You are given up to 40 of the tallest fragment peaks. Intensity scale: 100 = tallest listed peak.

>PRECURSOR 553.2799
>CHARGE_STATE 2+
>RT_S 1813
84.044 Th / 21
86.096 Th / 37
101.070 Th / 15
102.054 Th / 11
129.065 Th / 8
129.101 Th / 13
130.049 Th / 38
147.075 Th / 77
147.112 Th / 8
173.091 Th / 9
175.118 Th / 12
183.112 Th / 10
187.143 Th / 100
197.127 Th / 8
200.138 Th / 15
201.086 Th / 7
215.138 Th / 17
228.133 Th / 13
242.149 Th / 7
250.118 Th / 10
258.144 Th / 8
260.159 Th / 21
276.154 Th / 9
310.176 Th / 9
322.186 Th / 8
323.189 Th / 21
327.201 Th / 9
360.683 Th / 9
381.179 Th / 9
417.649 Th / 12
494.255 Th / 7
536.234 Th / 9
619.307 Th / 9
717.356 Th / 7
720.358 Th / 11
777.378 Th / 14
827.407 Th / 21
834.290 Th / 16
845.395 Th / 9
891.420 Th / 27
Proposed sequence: TINGPELM[+15.9949]SK
Certainty: 50%
Alternative assignments: TINGPEIM[+15.9949]SK 50%
These differ only by I and L, which have the same mass.
Measured neutral mass: 1104.545 Da
Matched peaks (first sequence):
* 147.112 = y_1
* 381.179 = y_3
* 720.358 = y_6
* 360.683 = y_6²⁺
* 777.378 = y_7
* 891.420 = y_8
* 215.138 = b_2
* 129.101 = y_1-H2O
* 197.127 = b_2-H2O
* 187.143 = a_2
* 84.044 = imm E-H2O
* 86.096 = imm L/I
* 102.054 = imm E

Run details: Organism(s): Methanococcus maripaludis. Sample details: material: Strep-Tactin affinity-purified protein complexes. The proteins were cleaved with trypsin. Instrument used: Orbitrap Fusion Lumos.